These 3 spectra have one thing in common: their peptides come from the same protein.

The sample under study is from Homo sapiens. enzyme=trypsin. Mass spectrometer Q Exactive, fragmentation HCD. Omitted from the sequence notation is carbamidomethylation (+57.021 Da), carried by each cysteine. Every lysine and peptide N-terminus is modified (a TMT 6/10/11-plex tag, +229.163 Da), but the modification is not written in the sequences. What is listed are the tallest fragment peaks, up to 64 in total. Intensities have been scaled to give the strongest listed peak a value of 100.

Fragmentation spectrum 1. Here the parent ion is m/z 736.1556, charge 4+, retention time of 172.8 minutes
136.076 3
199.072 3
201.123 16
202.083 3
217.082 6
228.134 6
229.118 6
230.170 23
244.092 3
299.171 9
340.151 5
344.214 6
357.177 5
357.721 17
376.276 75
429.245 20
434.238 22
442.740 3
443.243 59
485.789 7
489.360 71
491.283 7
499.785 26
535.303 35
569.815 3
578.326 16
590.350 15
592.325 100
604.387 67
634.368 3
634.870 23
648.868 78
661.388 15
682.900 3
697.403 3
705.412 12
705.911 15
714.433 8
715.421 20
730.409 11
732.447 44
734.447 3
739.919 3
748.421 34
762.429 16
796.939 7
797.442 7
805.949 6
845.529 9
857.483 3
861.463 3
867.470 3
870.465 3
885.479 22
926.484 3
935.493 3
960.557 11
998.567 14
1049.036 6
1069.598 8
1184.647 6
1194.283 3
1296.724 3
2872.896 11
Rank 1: NFVASHIANILNSEELDIQDLK - almost certain
What each peak is: 592.325 is b9 2+, 648.868 is b10 2+, 376.276 is y1, 489.360 is y2, 604.387 is y3, 443.243 is b6 2+, 732.447 is y4, 535.303 is b8 2+, 748.421 is b5, 499.785 is b7 2+, 230.170 is whole tag, 434.238 is b6-H2O 2+, 885.479 is b6, 715.421 is y4-NH3, 357.721 is y4-H2O 2+, 201.123 is int LD-CO, 762.429 is b12 2+, 661.388 is b4, 590.350 is b3, 705.911 is b11 2+ isotope, 998.567 is b7, 705.412 is b11 2+, 730.409 is b5-H2O, 960.557 is y6, 845.529 is y5, 299.171 is int IAN, 1069.598 is b8, 714.433 is y4-H2O, 797.442 is b13-NH3 2+, 796.939 is b13-H2O 2+, 491.283 is b2, 805.949 is b13 2+, 344.214 is b1, 217.082 is int SE, 228.134 is int NI, 229.118 is int LD, 1049.036 is b17 2+, 357.177 is int DIQ, 870.465 is b14 2+, 867.470 is b6-H2O, 857.483 is a6, 861.463 is b14-H2O 2+, 244.092 is int QD, 199.072 is int SE-H2O, 202.083 is int NS, 1296.724 is b10, 926.484 is b15-NH3 2+

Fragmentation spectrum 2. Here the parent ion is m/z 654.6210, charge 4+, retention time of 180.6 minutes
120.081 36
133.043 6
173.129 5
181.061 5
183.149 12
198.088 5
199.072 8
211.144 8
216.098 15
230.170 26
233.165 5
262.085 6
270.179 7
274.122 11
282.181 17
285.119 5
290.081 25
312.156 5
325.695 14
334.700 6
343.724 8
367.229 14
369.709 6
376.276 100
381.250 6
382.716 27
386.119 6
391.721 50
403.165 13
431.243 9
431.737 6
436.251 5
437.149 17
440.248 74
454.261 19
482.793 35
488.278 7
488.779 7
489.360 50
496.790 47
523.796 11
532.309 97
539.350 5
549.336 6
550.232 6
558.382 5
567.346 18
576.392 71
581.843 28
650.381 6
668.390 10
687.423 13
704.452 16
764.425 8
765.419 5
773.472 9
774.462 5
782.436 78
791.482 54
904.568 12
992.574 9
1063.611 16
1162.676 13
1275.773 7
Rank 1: HSITNPLAVLCEFISQSIK - almost certain
What each peak is: 376.276 is y1, 532.309 is b8 2+, 782.436 is b5, 440.248 is b6 2+, 576.392 is y3, 791.482 is y5, 391.721 is b5 2+, 489.360 is y2, 496.790 is b7 2+, 120.081 is Imm-F, 581.843 is b9 2+, 382.716 is b5-H2O 2+, 230.170 is whole tag, 290.081 is int CE, 454.261 is b2, 567.346 is b3, 282.181 is int PLA, 437.149 is int CEF, 1063.611 is b8, 704.452 is y4, 216.098 is int TN, 367.229 is b1, 325.695 is b4-H2O 2+, 403.165 is int LCE, 1162.676 is b9, 687.423 is y4-NH3, 183.149 is int PL-CO, 904.568 is y6, 523.796 is b8-NH3 2+, 274.122 is int LC, 668.390 is b4, 773.472 is y5-H2O, 992.574 is b7, 431.243 is b6-H2O 2+, 211.144 is int PL, 343.724 is y4-H2O 2+, 764.425 is b5-H2O, 488.779 is b7-NH3 2+ isotope, 488.278 is b7-NH3 2+, 1275.773 is b10, 262.085 is int CE-CO, 133.043 is Imm-C(cam), 431.737 is b6-NH3 2+, 334.700 is b4 2+, 650.381 is b4-H2O, 549.336 is b3-H2O, 550.232 is int LCEF, 381.250 is int PLAV, 558.382 is y3-H2O, 539.350 is a3, 198.088 is int TN-H2O, 436.251 is b2-H2O, 774.462 is y5-NH3

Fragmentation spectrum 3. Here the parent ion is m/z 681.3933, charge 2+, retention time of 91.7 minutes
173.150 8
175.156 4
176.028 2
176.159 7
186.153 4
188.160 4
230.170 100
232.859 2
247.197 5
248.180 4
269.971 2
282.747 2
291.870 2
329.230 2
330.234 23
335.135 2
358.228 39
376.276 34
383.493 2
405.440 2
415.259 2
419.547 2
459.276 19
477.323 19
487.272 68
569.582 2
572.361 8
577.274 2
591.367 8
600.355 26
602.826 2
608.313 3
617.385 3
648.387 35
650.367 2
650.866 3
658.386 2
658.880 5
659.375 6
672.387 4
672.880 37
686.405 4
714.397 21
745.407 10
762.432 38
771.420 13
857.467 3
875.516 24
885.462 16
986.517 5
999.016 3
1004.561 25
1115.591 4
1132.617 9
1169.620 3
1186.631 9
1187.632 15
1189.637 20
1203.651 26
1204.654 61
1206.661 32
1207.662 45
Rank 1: QELNGNTK - almost certain
What each peak is: 230.170 is whole tag, 487.272 is b2, 358.228 is b1, 762.432 is y5, 672.880 is precursor-NH3 2+, 648.387 is y4, 376.276 is y1, 600.355 is b3, 1004.561 is y7, 875.516 is y6, 330.234 is a1, 714.397 is b4, 477.323 is y2, 459.276 is a2, 885.462 is b6, 771.420 is b5, 745.407 is y5-NH3, 591.367 is y3, 572.361 is a3, 986.517 is b7, 672.387 is precursor-H2O 2+, 686.405 is a4, 857.467 is a6

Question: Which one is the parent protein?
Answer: Apolipoprotein B-100 (APOB, P04114).